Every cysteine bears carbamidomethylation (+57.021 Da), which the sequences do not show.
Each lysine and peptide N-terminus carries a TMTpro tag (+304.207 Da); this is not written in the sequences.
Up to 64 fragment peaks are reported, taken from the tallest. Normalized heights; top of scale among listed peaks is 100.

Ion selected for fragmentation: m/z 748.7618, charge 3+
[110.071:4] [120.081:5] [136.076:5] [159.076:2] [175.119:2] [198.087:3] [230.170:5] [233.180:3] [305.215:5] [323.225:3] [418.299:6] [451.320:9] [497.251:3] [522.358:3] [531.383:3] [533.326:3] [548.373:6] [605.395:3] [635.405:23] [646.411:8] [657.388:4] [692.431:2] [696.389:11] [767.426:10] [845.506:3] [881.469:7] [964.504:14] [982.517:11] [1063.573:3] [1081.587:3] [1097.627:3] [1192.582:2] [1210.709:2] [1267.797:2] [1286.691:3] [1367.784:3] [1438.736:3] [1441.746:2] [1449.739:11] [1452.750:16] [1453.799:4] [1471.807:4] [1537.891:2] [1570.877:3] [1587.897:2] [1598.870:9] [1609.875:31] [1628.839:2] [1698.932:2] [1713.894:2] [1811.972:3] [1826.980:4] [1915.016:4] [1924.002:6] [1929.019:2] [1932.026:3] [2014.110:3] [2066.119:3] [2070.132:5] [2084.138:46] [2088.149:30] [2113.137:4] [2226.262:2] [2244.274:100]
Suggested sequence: LLDAQLSTGGIVDPSK with a sodium ion in place of a proton (+21.982 Da) (unlocalised) 40%
Annotated peaks:
  305.215 intact tag
  418.299 b1
  451.320 y1
  531.383 b2
  635.405 y3
  646.411 b3
  845.506 b5
  1081.587 y8-NH3
  1286.691 y10
  1598.870 y13
  1609.875 b13
  1713.894 y14
  1826.980 y15
  2244.274 prec

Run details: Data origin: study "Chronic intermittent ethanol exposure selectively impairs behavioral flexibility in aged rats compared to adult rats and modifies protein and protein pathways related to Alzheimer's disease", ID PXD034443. The biological material was derived from Rattus norvegicus. Sample conditions: material: hippocampus; time: aged (70 weeks old at start); tmt mix: ethanol gavage and water gavage rats; fraction: 8. Protease: trypsin. Instrument used: Q Exactive HF.